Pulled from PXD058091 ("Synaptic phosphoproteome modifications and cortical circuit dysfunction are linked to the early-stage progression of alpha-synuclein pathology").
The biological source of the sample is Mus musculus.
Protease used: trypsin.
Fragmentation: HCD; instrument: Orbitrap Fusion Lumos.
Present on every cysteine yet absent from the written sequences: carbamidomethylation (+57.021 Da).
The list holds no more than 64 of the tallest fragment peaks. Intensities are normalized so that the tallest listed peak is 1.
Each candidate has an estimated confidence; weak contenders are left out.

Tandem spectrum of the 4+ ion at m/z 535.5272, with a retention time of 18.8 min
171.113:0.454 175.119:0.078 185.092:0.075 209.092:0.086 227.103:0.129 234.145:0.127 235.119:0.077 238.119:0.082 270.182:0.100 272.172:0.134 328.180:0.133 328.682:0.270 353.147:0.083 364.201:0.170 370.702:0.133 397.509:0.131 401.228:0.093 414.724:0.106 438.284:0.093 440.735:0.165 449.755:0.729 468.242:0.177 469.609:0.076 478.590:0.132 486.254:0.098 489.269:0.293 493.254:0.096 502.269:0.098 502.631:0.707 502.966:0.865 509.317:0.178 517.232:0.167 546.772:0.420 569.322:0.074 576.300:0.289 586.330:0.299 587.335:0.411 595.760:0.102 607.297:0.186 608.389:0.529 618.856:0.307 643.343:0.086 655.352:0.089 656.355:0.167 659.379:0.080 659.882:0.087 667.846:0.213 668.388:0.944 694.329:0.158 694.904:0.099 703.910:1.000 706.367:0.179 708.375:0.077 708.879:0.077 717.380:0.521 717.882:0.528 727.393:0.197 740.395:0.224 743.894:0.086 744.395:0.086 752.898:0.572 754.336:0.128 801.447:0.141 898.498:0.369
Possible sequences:
1. HPKHLSTPSSVSPEPQDPAK	low, 60%
Observed mass: 2138.080 Da
Peak assignments: y6 655.352, y6(2+) 328.180, b2 235.119, b7 801.447, b7(2+) 401.228, b8 898.498, b8(2+) 449.755, b11(2+) 586.330